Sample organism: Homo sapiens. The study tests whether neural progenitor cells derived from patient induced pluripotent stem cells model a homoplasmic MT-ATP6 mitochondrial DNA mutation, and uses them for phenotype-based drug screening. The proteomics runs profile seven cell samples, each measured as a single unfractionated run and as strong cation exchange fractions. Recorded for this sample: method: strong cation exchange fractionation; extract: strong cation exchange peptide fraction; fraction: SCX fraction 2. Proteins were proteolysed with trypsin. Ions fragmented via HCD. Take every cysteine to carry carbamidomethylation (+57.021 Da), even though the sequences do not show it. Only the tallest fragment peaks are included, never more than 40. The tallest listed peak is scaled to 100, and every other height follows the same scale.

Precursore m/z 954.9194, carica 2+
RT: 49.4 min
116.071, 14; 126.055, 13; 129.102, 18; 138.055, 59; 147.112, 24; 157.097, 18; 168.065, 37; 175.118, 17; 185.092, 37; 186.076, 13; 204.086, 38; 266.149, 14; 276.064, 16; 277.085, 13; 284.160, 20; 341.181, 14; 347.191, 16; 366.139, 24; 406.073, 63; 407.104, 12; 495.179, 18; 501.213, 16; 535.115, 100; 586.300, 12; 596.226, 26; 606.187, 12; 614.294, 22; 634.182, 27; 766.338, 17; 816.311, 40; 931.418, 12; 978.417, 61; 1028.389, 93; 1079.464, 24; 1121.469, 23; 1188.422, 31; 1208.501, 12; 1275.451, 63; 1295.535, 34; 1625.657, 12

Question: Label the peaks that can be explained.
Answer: y1 +K at 147.112 | y3 +AE at 347.191 | y7 at 766.338 | y9 +PD at 978.417 | y10 +T at 1079.464 | y11 +E at 1208.501 | y12 +S at 1295.535 | b2 +SP at 185.092 | b3 +V at 284.160 | b4 +G at 341.181 | b5 +C at 501.213 | b6 +L at 614.294 | b9 +SET at 931.418 | y1-H2O at 129.102 | b3-H2O at 266.149 | a2 at 157.097 | a6 at 586.300

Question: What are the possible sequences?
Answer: SPVGCLSETPDSSNMAEK
ID confidence: very high

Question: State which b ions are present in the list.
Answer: b2, b3, b4, b5, b6 and b9.